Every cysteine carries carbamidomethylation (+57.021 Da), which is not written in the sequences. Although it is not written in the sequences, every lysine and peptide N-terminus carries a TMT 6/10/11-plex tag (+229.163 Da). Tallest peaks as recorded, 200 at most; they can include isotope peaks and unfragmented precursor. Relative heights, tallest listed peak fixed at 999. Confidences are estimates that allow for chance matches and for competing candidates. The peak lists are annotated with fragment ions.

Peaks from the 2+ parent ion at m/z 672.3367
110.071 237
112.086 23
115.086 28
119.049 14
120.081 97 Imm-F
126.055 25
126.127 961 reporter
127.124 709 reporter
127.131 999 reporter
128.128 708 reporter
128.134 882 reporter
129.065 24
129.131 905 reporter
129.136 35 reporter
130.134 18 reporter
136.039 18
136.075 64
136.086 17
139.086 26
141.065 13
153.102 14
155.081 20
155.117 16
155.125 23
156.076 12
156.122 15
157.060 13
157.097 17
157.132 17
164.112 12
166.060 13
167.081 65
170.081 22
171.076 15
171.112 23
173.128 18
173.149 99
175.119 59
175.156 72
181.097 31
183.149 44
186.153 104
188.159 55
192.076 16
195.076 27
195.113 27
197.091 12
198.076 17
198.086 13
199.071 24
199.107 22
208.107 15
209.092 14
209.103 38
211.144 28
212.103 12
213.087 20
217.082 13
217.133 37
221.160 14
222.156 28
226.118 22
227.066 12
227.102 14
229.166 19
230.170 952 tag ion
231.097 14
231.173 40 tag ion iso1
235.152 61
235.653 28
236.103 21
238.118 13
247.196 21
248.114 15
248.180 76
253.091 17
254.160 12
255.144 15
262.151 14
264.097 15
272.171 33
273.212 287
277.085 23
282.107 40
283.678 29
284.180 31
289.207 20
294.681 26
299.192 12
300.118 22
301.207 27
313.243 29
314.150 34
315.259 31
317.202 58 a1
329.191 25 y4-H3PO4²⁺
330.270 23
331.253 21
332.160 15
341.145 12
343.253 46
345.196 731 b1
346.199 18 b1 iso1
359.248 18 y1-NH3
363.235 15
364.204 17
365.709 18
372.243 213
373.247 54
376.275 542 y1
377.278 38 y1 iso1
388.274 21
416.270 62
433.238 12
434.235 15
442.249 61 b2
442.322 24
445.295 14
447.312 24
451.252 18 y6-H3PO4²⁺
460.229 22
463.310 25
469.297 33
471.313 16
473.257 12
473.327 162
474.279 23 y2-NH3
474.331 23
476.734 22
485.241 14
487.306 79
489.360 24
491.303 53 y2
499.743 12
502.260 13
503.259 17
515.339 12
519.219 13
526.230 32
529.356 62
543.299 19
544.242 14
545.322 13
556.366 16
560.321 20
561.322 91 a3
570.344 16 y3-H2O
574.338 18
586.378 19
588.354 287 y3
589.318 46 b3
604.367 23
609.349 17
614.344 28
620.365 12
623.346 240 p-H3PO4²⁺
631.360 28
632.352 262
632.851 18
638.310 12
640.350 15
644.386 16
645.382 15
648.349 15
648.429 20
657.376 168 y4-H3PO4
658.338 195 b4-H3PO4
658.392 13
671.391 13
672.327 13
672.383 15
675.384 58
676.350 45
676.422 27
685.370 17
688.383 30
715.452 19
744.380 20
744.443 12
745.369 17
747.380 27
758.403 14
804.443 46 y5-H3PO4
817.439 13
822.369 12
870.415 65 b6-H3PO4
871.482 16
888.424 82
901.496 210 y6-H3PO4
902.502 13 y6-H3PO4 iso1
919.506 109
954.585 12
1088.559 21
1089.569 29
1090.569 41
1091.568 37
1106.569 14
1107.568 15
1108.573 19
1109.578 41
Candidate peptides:
* DPFS[Phospho]PDK (confident)
Chemical formula: C52[13C]8H93N10[15N]2O20P | Calculated mass: 1342.6576 Da | Precursor error: +0.9 ppm | Matched intensity: 64% | Protein: Breast cancer metastasis-suppressor 1-like protein (BRMS1L, Q5PSV4) | Location: 194-200 | Protein's organism: Homo sapiens | Order not fixed by the main ion series: none

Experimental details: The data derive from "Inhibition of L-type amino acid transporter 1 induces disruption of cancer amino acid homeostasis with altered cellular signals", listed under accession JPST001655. The sample was sourced from Homo sapiens. The sample was digested using trypsin. Mass spectrometer: Q Exactive.